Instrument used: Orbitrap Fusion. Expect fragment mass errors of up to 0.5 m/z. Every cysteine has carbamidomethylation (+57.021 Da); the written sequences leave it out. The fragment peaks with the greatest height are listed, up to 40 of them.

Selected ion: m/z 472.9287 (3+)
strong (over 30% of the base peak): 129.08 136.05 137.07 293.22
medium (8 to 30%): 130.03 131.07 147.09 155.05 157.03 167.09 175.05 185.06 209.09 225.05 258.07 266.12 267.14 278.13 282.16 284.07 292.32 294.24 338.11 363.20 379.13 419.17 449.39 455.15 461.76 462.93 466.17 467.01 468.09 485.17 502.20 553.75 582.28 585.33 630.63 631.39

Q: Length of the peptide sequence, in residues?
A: Number of residues: 13.

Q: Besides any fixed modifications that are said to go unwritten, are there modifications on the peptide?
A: The answer is yes: a heavy SILAC label on R11 and a heavy SILAC label on R13.

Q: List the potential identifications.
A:
  GVPGHAVVDHR[Label:13C(6)15N(4)]PR[Label:13C(6)15N(4)], probability 99%

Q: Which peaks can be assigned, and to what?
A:
m/z 185.06: y1
m/z 282.16: y2
m/z 585.33: y4
m/z 553.75: y9²⁺
m/z 582.28: y10²⁺
m/z 157.03: b2
m/z 167.09: y1-H2O
m/z 129.08: a2
m/z 293.22: y4²⁺ or b4-H2O
m/z 485.17: y8²⁺ or b10²⁺

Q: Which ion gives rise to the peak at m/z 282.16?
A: m/z 282.16 is due to y2, that is, the last 2 residues (PR), charge 1+.

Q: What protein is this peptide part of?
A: RNA-binding protein 26 (RBM26, Q5T8P6), residues 879 to 891.

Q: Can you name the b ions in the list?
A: b2.